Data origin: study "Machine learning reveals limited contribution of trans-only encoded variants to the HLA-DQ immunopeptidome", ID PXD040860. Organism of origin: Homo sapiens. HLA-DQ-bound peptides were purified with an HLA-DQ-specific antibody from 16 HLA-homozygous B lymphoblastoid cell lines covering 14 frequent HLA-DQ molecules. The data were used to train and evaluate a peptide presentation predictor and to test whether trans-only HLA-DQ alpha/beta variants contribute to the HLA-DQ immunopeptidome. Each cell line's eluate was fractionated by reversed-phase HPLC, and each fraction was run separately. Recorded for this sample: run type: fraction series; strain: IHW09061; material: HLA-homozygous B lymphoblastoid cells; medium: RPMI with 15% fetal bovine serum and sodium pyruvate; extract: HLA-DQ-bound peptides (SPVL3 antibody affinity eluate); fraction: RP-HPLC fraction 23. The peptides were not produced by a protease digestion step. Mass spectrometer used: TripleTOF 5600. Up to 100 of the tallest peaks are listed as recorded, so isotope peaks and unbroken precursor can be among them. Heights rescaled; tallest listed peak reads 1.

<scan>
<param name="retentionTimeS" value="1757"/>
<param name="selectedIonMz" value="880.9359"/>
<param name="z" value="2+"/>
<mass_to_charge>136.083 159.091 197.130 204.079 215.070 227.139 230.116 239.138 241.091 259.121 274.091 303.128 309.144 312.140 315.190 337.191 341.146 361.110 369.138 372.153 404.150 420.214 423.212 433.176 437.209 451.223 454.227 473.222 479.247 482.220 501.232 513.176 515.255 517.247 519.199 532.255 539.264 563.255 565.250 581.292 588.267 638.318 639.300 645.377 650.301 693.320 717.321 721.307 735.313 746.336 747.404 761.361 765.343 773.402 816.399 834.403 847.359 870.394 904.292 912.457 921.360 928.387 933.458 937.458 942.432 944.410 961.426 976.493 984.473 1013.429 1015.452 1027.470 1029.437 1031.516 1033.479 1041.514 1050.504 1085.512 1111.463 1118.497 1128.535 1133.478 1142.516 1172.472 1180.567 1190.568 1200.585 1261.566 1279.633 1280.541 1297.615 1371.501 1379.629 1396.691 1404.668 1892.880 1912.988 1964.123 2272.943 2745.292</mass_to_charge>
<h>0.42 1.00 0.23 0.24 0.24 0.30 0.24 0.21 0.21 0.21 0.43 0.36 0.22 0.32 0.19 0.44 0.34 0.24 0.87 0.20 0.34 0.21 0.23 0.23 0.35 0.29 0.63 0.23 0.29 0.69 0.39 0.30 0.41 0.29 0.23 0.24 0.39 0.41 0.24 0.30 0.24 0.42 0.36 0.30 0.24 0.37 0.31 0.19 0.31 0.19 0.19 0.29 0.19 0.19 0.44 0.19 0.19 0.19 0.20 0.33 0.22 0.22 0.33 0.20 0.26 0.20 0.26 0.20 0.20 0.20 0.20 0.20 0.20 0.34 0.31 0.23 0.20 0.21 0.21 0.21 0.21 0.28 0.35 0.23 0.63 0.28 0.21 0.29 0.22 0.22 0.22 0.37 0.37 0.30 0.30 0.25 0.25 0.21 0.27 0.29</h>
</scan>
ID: [Gln->pyro-Glu]-QDAAIVGYKDSPSVWAA
Certainty: fairly high, 90%
Modified residues: cyclisation to pyroglutamate on the N-terminus | Chemical formula: C80H117N19O26 | Intensity explained: 24% | Protein match: Profilin-1 (PFN1, P07737) | Taxon: Homo sapiens | Precursor neutral mass: 1759.857 Da
Peak labels: 159.09 is immonium W, 341.15 is a(4), 369.14 is b(4), 454.23 is a(5), 482.22 is b(5), 515.26 is y(5)-H2O, 581.29 is b(6), 638.32 is b(7), 816.40 is y(16)-H2O(2+), 912.46 is b(9)-NH3, 1027.47 is b(10)-NH3, 1180.57 is y(11), 1279.63 is y(12), 1297.62 is b(13)-H2O, 1396.69 is b(14)-H2O